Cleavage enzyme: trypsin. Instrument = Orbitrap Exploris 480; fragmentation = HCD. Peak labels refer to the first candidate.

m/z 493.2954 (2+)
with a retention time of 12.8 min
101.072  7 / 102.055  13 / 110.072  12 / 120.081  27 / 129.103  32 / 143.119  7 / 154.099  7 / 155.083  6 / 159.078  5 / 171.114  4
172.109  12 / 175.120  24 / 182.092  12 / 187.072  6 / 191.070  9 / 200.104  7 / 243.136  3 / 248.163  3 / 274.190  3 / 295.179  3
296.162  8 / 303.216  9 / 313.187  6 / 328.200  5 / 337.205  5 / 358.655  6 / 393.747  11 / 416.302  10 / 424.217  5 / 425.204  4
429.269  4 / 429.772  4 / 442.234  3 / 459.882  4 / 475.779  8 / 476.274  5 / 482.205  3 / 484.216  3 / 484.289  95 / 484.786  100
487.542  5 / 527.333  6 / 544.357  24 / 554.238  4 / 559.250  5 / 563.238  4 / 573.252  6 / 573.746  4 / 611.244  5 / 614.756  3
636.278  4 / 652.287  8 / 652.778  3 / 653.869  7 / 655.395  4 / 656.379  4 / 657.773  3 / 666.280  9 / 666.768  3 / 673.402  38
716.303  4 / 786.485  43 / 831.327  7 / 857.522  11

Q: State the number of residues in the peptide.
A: 8 residues long.

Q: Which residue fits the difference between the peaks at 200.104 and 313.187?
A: Gap 113.083: leucine or isoleucine (L/I), residue mass 113.084.

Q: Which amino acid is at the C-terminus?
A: Arginine, symbol R.

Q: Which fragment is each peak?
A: 101.072: a1; 102.055: imm(E); 172.109: a2; 175.120: y1; 182.092: b2-H2O; 200.104: b2; 243.136: internal LE; 295.179: b3-H2O; 296.162: b3-NH3; 303.216: y2; 313.187: b3; 328.200: y5-H2O²⁺; 337.205: y5²⁺; 393.747: y6²⁺; 416.302: y3; 424.217: b4-H2O; 425.204: b4-NH3; 429.269: y7²⁺; 442.234: b4; 484.289: parent-H2O²⁺; 484.786: parent-NH3²⁺; 527.333: y4-NH3; 544.357: y4; 655.395: y5-H2O; 656.379: y5-NH3; 673.402: y5; 786.485: y6; 857.522: y7

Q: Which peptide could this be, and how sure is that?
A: QALEQLKR, 0.99

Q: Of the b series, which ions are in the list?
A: b2, b3 and b4.

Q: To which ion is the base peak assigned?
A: The peak at m/z 484.786 belongs to parent-NH3²⁺, i.e. the whole peptide after loss of ammonia.

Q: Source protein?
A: Flagellar Assembly Protein A N-terminal region domain-containing protein (SAMN02745219_01335, A0A1M6EZ79, Desulfofundulus thermosubterraneus), residues 279 to 286.

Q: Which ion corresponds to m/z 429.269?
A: m/z: 429.269 | Ion: y7²⁺ | Description: the last 7 residues (ALEQLKR), charge 2+